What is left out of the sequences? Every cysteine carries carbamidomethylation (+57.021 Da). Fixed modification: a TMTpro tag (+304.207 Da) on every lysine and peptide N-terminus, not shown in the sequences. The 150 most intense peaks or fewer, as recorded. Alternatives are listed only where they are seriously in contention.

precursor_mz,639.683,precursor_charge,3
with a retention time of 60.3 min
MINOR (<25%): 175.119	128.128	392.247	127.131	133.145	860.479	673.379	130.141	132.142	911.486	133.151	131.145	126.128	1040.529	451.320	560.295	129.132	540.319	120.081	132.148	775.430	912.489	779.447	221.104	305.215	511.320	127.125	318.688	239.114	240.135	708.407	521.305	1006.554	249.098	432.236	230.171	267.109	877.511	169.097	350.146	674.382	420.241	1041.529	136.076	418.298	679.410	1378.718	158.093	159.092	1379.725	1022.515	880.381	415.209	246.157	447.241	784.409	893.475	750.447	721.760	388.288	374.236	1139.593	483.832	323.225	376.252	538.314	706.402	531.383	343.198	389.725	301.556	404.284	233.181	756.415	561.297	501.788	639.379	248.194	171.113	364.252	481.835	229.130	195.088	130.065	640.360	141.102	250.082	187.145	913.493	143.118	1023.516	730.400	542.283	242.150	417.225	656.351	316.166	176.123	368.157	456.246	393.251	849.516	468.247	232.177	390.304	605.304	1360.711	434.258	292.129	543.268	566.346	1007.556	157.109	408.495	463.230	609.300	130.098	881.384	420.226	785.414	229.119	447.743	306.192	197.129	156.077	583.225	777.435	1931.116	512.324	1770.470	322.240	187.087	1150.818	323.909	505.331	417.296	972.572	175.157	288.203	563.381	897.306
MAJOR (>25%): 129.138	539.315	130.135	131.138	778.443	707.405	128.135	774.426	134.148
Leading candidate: SFPAAVEHTIQWAR - 99%
PTMs: only the fixed ones | Elemental formula: C82[13C]7H134N22[15N]2O23 | Calculated monoisotopic mass: 1916.0229 Da | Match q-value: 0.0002 | Protein match: Ubiquitin-like modifier activating enzyme 6 (Uba6, A0ABK0LTY5) | Residues: 893-906 | Measured neutral mass: 1916.027 Da
Ions assigned:
immonium F: 120.08
reporter ion: 126.13
reporter ion: 127.13
reporter ion: 127.13
reporter ion: 128.13
reporter ion: 128.14
reporter ion: 129.13
reporter ion: 129.14
reporter ion: 130.14
reporter ion: 130.14
reporter ion: 131.14
reporter ion: 131.15
reporter ion: 132.14
reporter ion: 132.15
reporter ion: 133.15
reporter ion: 133.15
reporter ion: 134.15
internal-PA-CO: 141.10
internal-AV-CO: 143.12
y1-H2O: 157.11
y1-NH3: 158.09
immonium W: 159.09
internal-PA: 169.10
internal-AV: 171.11
y1: 175.12
y1 isotope: 176.12
internal-HT-H2O: 221.10
internal-VE: 229.12
y2-NH3: 229.13
internal-HT: 239.11
internal-PAA: 240.14
internal-IQ: 242.15
y2: 246.16
internal-EH-H2O: 249.10
internal-EH: 267.11
intact tag: 305.22
internal-FPA: 316.17
internal-TIQ: 343.20
internal-EHT-H2O: 350.15
a1: 364.25
internal-EHT: 368.16
b1: 392.25
b1 isotope: 393.25
y3-NH3: 415.21
y3: 432.24
y7-H2O 2+: 447.24
y7-H2O 2+ isotope: 447.74
y7 2+: 456.25
internal-PAAVE: 468.25
a2: 511.32
a2 isotope: 512.32
b2-H2O: 521.31
b2: 539.32
b2 isotope: 540.32
y4-H2O: 542.28
y4-NH3: 543.27
y4: 560.30
y4 isotope: 561.30
internal-PAAVEH: 605.30
y5-NH3: 656.35
y5: 673.38
y5 isotope: 674.38
a4: 679.41
b4: 707.41
b4 isotope: 708.41
a5: 750.45
y6-H2O: 756.42
y6: 774.43
y6 isotope: 775.43
b5: 778.44
b5 isotope: 779.45
a6: 849.52
b6: 877.51
y7-H2O: 893.48
y7: 911.49
y7 isotope: 912.49
y7 2nd isotope: 913.49
b7: 1006.55
b7 isotope: 1007.56
y8-H2O: 1022.52
y8-H2O isotope: 1023.52
y8: 1040.53
y8 isotope: 1041.53
y9: 1139.59
y12-H2O: 1360.71
y12: 1378.72
y12 isotope: 1379.73

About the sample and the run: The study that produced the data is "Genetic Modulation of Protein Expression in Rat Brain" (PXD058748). The specimen is from Rattus norvegicus. Recorded for this sample: material: whole brain. Enzyme used for proteolysis: trypsin. Instrument: Orbitrap Fusion (fragmentation by HCD).